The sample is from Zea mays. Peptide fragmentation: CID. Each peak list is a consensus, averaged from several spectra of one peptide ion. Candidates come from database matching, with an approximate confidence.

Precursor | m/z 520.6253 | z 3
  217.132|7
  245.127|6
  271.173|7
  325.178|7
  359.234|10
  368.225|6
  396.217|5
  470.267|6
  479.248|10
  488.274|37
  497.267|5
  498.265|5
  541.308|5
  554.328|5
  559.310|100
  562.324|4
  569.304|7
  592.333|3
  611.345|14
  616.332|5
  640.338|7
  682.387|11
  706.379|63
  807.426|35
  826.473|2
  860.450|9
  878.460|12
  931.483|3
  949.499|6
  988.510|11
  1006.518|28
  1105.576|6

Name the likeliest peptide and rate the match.
MLLPVGAATFAEALR
Assignment confidence: very high
Other candidates: none close

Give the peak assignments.
  559.310 y5+
  706.379 y6+
  488.274 y4+
  807.426 y7+
  1006.518 y10+
  611.345 b6+
  878.460 y8+
  682.387 b7+
  988.510 y10-H2O+
  359.234 y3+
  860.450 y8-H2O+
  325.178 PVGA internal
  217.132 a2+
  271.173 y2-NH3+
  470.267 y4-H2O+
  949.499 y9+
  245.127 b2+
  1105.576 y11+
  497.267 PVGAAT internal
  554.328 b5+
  396.217 PVGAA internal
  541.308 y5-H2O+
  931.483 y9-H2O+

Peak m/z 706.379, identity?
The ion at m/z 706.379 is y6+, corresponding to the last 6 residues (FAEALR), charge 1+.

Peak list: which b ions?
b2, b5, b6 and b7.

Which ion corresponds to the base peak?
The ion y5+ gives the peak at m/z 559.310; it corresponds to the last 5 residues (AEALR), charge 1+.

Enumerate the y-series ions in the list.
y3, y4, y5, y6, y7, y8, y9, y10 and y11.